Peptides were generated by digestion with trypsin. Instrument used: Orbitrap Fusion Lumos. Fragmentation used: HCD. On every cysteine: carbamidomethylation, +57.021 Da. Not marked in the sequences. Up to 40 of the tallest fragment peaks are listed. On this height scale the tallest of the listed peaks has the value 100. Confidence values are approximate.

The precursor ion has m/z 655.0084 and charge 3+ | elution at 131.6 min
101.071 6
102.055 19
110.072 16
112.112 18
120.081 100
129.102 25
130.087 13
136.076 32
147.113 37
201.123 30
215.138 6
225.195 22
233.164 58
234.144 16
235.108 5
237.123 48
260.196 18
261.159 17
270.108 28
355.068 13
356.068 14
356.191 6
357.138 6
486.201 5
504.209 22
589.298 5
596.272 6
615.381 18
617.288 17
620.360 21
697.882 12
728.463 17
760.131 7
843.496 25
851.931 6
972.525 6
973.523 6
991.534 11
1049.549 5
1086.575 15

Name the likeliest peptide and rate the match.
FLPGDSFLNEDLNQLIK
Reliability: 99%

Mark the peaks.
Imm-F 120.081 | a2 233.164 | y1 147.113 | internal-PGD 270.108 | y7 843.496 | y1-H2O 129.102 | internal-PGDSF 504.209 | Imm-E 102.055 | y2 260.196 | y5 615.381 | b2 261.159 | y6 728.463 | b6 617.288 | y9 1086.575 | y1-NH3 130.087 | internal-PGDS 357.138 | Imm-Q 101.071 | y8 isotope 973.523 | y8 972.525 | y15²⁺ 851.931 | internal-LNQ 356.191 | internal-SF 235.108 | a6 589.298